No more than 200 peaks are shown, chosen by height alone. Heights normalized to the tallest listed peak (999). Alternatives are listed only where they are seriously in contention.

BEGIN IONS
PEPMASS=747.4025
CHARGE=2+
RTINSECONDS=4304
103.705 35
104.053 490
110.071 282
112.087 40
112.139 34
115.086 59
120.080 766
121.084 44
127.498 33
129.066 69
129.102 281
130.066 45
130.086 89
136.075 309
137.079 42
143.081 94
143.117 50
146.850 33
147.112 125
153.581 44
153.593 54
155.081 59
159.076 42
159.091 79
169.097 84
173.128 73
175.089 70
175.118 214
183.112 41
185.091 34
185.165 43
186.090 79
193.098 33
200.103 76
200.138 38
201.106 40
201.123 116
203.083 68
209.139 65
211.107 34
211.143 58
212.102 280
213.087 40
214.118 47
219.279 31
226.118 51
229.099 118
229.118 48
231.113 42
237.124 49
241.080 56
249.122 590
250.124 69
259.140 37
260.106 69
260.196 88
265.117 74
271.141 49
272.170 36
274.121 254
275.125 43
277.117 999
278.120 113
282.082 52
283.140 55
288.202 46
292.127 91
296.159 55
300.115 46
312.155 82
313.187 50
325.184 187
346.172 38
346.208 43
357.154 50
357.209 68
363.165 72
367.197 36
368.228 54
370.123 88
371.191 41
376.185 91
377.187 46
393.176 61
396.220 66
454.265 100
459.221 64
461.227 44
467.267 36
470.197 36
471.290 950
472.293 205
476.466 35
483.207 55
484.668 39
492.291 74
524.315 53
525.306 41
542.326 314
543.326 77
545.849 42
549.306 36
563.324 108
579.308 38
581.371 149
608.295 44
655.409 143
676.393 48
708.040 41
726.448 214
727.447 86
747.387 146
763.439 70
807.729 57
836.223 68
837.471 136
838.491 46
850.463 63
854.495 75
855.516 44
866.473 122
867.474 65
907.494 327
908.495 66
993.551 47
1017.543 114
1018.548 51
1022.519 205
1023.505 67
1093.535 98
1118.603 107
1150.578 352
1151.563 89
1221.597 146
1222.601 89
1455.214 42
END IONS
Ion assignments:
ion	m/z
y1 +K	147.112
y2 +L	260.196
y4 +PN	471.290
y5 +A	542.326
y6 +L	655.409
y7 +A	726.448
b2 +FE	277.117
b3 +V	376.185
b9	1023.505
y1-H2O	129.102
y1-NH3	130.086
y3-NH3	357.209
y4-NH3	454.265
y8-NH3	837.471
b4-H2O	459.221
a2	249.122
int(AP)	169.097
int(VT-CO)	173.128
int(VT-H2O)	183.112
int(QA)	200.103
int(VT)	201.123
int(EV-H2O)	211.107
int(PN)	212.102
int(EV)	229.118
int(TY-CO)	237.124
int(TY)	265.117
int(APN)	283.140
int(YQ)	292.127
int(QAL)	313.187
int(PNL)	325.184
int(YQA)	363.165
int(TYQ)	393.176
int(LAPN)	396.220
imm. F	120.080
imm. Y	136.075
imm. F M+1	121.084
imm. Y M+1	137.079
a2 M+1	250.124
b2 M+1	278.120
b3 M+1	377.187
y4 M+1	472.293
y5 M+1	543.326
y7 M+1	727.447
Leading candidate: FEVTYQALAPNLK
Reliability: almost certain
Mass error: -1.4 ppm; Share of listed intensity explained: 51%; Source protein: Argininosuccinate synthase (argG, A0A0K2G8A9); Residues: 131-143; Protein's organism: Nitrospira moscoviensis; Observed mass: 1492.790 Da
Probably co-isolated: AAMAGADGSSLAGFLR (2+, m/z 747.87): b2 143.081, y1 175.118, b3 274.121, y2 288.202, y4 492.291, y5 563.324, y7 763.439, y9 907.494, y10 1022.519, y12 1150.578

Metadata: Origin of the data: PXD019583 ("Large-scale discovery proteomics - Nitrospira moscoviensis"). The sample derives from Nitrospira moscoviensis. Experimental condition: run type: fraction series; strain: M-1; genome: NZ_CP011801.1; material: cells; medium: NOB mineral salts medium with nitrite; setting: membrane bioreactor, steady state; extract: soluble protein fraction, high pH reversed-phase fractionated; fraction: high pH fraction 6. Digestion of the proteins employed trypsin. Instrument for these spectra: Q Exactive.